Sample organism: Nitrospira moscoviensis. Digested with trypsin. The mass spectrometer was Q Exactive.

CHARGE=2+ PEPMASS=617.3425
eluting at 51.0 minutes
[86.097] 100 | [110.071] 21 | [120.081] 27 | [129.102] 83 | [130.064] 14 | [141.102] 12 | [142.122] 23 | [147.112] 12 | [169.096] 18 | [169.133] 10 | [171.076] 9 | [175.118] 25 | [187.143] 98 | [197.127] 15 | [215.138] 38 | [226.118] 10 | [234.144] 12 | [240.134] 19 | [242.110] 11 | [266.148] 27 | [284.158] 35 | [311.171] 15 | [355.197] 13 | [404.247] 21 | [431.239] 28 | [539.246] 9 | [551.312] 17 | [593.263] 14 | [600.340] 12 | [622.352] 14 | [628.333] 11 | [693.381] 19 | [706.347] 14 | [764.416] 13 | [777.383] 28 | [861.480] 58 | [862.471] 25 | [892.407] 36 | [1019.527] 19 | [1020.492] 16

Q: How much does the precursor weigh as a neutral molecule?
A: Multiplying (m/z − 1.00728) by 2 gives a neutral mass of 1232.670 Da.

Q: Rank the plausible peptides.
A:
* LTSAPAAAFGLSK	99%

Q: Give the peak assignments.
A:
m/z 86.097: imm L/I
m/z 120.081: imm F
m/z 129.102: y1-H2O
m/z 141.102: AP-CO internal
m/z 147.112: y1
m/z 169.096: AP internal
m/z 187.143: a2
m/z 197.127: b2-H2O
m/z 215.138: b2
m/z 234.144: y2
m/z 240.134: APA internal
m/z 284.158: b3-H2O
m/z 311.171: APAA internal
m/z 355.197: b4-H2O
m/z 404.247: y4
m/z 431.239: y9++
m/z 551.312: y5
m/z 622.352: y6
m/z 693.381: y7
m/z 764.416: y8
m/z 861.480: y9
m/z 1019.527: y11

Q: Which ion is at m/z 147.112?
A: Ion y1 is the peak at m/z 147.112: the last residue (K), charge 1+.

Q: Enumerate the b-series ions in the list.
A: b2.

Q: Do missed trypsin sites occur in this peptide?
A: The peptide contains none.

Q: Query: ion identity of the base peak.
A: The peak at m/z 86.097 is assigned to imm L/I, which represents the immonium ion of leucine or isoleucine.